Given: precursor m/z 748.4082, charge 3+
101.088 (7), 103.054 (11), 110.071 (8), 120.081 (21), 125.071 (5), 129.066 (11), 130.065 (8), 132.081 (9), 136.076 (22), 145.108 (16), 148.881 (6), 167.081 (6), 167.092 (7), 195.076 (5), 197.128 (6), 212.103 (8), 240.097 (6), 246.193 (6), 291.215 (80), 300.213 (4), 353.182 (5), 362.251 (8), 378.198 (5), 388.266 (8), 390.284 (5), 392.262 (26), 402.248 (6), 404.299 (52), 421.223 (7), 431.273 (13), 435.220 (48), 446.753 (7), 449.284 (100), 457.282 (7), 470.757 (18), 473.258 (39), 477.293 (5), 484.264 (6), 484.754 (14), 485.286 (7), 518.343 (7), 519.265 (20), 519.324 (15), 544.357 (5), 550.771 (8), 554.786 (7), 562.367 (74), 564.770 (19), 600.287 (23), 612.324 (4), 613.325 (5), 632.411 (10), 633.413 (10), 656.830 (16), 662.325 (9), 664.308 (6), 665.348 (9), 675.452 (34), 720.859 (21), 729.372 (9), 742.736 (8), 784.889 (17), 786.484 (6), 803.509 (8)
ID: (itraq4)-GRDQGPNVC(cam)ALQQILGTK(itraq4) (0.99)
Molecular formula: C89[13C]6H163N29[15N]2O29S
Calculated mass: 2242.2096 Da
Intensity explained: 60%
Bond coverage: 13 of 17
Precursor neutral mass: 2242.203 Da
Fragment matches: cleaved tag = 145.11; internal-PN = 212.10; y1 = 291.22; b6 2+ = 378.20; y2 = 392.26; y3-H2O = 431.27; b7 2+ = 435.22; y3 = 449.28; y7-H2O 2+ = 457.28; b3 = 473.26; b8 2+ = 484.75; y4-H2O = 544.36; y4 = 562.37; b9 2+ = 564.77; b10 2+ = 600.29; b11 2+ = 656.83; y5 = 675.45; b12 2+ = 720.86; prec-NH3 3+ = 742.74; b13 2+ = 784.89; y6-NH3 = 786.48; y6 = 803.51

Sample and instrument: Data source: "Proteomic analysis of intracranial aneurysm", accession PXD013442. Derived from Homo sapiens. Conditions of this sample: material: brain vessel tissue; groups in itraq mix: control and three intracranial aneurysm subgroups (pooled). Enzyme used for proteolysis: trypsin. The instrument in this experiment was LTQ Orbitrap; ions were fragmented by HCD.